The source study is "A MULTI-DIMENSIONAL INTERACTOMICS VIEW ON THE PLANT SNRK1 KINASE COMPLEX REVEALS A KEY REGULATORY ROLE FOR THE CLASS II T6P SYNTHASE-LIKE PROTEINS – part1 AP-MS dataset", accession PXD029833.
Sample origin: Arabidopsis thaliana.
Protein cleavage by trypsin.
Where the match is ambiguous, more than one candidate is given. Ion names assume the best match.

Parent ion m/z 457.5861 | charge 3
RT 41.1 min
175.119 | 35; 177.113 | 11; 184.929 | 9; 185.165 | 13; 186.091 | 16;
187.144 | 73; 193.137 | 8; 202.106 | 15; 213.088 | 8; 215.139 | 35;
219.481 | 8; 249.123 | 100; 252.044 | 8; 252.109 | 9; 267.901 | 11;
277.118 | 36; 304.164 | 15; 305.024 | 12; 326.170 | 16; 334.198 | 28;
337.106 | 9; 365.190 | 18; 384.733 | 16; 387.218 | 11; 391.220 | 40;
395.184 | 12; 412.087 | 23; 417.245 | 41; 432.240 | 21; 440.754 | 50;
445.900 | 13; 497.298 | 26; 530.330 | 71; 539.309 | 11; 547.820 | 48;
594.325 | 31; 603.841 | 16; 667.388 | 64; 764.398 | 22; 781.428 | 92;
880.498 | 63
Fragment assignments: 175.119 [y1 +R], 304.164 [y2 +E], 417.245 [y3 +I], 530.330 [y4 +L], 667.388 [y5 +H], 334.198 [y5++], 781.428 [y6 +N], 391.220 [y6++], 880.498 [y7 +V], 440.754 [y7++], 497.298 [y8++ +L], 547.820 [y9++ +T], 277.118 [b2 +FE], 764.398 [y6-NH3], 432.240 [y7-NH3++], 539.309 [y9-NH3++], 249.123 [a2], 187.144 [int(TL-CO)], 215.139 [int(TL)], 252.109 [int(NH)], 365.190 [int(NHL)]
Candidates, best first:
#1 FETLVNHLIER 99%
Modified residues: none; Monoisotopic mass: 1369.7354 Da; Precursor mass error: +0.8 ppm; Matched intensity: 77%; Backbone bonds with an ion: 9 of 10; Measured neutral mass: 1369.736 Da